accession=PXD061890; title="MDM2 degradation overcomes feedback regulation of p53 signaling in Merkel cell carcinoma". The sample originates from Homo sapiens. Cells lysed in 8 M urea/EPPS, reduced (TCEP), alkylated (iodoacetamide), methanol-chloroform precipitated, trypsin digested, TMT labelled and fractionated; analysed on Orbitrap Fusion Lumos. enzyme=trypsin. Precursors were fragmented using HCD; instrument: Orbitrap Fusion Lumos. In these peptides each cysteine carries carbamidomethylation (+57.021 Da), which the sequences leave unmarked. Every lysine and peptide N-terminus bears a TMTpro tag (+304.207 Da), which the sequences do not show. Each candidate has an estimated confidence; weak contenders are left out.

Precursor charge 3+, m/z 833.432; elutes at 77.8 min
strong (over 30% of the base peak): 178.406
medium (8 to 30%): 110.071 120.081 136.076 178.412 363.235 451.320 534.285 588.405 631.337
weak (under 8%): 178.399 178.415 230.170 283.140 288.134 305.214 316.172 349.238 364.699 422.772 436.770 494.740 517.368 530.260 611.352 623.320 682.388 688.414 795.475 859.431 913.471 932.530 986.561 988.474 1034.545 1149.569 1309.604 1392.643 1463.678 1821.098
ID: VLAHFVAM(+15.99)CDTNMPFVGLR - good, 90%
Modifications: oxidation on M8 | Intensity explained: 25% | Cleavages seen: 8 of 18 | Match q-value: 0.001 | Precursor neutral mass: 2497.274 Da
Annotated peaks:
immonium H 110.07
immonium F 120.08
cleaved tag 305.21
b4^2 363.24
b5^2 436.77
b2 517.37
b3 588.41
y6 688.41
y9 1034.55
y10 1149.57
y11 1309.60
y12-CH4SO 1392.64
y13-CH4SO 1463.68